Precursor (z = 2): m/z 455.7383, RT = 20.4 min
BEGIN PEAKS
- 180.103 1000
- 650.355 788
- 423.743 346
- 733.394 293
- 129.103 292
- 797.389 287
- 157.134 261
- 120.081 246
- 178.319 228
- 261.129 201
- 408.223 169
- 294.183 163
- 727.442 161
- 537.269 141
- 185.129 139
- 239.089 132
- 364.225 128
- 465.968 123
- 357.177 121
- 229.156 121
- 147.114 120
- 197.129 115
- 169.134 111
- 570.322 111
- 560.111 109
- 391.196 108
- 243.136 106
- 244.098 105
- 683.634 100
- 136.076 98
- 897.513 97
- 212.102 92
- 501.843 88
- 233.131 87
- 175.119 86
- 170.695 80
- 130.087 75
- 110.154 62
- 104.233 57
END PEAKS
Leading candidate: LM[+15.9949]LENFK - very high
Precursor mass error: -1.0 ppm
Matched intensity: 50%
Cleavages seen: 6 of 6
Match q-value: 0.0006
Protein: TATA box-binding protein-associated factor RNA polymerase I subunit C (TAF1C, Q15572)
Residues: 125-131
Order taken from the database: none
Interpreted peaks:
y1	147.114
y2	294.183
y3	408.223
y4	537.269
y5	650.355
y6	797.389
b2	261.129
y1-H2O	129.103
y1-NH3	130.087
y3-NH3	391.196
y6-CH4SO	733.394
b2-CH4SO	197.129
a2	233.131
prec-CH4SO²⁺	423.743
int. LEN	357.177
F immonium	120.081

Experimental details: Species: Homo sapiens. The digest was prepared with trypsin. Spectra from Orbitrap Fusion Lumos.